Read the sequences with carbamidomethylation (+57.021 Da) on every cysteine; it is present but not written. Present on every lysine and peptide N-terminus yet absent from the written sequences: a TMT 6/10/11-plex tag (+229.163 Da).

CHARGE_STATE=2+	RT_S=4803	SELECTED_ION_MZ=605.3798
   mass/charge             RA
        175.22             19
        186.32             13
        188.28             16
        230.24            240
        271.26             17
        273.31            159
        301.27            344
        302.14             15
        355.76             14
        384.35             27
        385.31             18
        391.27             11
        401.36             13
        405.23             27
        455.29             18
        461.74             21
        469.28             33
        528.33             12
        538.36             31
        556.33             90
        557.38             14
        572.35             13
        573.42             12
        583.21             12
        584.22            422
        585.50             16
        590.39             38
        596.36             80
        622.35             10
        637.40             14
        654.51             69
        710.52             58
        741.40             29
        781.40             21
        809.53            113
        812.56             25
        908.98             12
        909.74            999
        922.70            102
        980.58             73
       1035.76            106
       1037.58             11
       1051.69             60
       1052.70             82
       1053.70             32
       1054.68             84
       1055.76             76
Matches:
#1 APASPGVLIR 99%
Modifications: only the fixed ones | Molecular formula: C52[13C]4H97N14[15N]O14 | Monoisotopic mass: 1208.7444 Da | Intensity explained: 61% | Bond coverage: 8 of 9 | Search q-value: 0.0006 | Order not fixed by the main ion series: P5-G6
Explained peaks: 654.51 (y6), 741.40 (y7), 812.56 (y8), 909.74 (y9), 301.27 (b1), 469.28 (b3), 556.33 (b4), 710.52 (b6), 809.53 (b7), 922.70 (b8), 1035.76 (b9), 384.35 (y3-NH3), 538.36 (b4-H2O), 273.31 (a1), 781.40 (a7), 596.36 (parent-H2O²⁺)

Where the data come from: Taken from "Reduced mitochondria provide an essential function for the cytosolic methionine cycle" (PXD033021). Taxon: Paratrimastix pyriformis. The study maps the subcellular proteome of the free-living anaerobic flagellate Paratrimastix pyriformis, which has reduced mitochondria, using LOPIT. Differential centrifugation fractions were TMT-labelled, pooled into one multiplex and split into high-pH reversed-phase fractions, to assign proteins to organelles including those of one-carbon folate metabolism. Sample conditions: material: cells; tmt channels: differential centrifugation subcellular fractions (LOPIT). The protease used was trypsin. Acquisition details: instrument Orbitrap Fusion, fragmentation CID. Fragment masses are of low resolution, good to about 0.5 m/z.